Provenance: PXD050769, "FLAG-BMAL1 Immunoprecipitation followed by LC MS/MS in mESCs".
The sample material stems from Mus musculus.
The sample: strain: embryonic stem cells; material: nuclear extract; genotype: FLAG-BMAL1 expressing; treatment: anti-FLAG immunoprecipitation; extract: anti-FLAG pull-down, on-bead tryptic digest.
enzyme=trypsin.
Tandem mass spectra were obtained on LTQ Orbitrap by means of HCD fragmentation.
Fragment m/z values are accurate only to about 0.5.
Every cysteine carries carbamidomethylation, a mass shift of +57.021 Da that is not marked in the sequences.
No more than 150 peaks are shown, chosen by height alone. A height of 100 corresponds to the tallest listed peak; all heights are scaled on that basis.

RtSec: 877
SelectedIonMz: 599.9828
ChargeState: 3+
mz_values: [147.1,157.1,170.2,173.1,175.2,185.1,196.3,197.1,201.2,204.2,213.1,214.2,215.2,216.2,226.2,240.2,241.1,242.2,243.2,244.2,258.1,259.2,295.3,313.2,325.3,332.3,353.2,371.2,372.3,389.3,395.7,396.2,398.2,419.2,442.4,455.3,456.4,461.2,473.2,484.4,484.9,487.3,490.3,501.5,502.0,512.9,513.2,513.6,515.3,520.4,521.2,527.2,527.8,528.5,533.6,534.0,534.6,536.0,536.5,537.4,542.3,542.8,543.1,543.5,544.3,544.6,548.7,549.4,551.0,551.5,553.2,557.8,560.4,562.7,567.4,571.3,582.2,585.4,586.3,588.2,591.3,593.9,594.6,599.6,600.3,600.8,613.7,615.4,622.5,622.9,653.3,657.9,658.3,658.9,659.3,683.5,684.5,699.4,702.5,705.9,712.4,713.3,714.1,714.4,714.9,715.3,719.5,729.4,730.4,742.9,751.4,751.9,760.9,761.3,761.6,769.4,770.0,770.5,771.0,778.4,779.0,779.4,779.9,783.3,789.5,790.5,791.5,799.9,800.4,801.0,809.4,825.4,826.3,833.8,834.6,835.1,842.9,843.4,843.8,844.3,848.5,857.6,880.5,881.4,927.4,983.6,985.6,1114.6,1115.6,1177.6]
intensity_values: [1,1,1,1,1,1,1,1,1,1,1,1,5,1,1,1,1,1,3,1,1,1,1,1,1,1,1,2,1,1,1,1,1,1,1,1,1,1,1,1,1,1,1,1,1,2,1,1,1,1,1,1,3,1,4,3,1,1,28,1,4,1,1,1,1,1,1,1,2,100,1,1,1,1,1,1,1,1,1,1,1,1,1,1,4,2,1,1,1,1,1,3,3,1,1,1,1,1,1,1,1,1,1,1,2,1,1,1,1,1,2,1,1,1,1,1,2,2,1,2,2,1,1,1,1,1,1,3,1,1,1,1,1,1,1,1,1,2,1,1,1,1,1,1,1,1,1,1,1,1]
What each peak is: y6 at 658.3; y12++ at 657.9; y14++ at 778.4; b2 at 243.2; b15+++ at 551.5; a2 at 215.2
Proposed peptide: LEQIAEEQKANPDGKK
Confidence in the match: 90%
Modified residues: none
Formula: C76H128N22O28
Calculated mass: 1796.9268 Da
Precursor mass error: -0.2 ppm
Intensity explained: 47%
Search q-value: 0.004
Source protein: RNA-binding protein Raly (Raly, Q64012)
Residues: 208-223
Organism: Mus musculus
Order not shown by the fragments: L1-E2, Q3-I4, A5-A10, N11-K15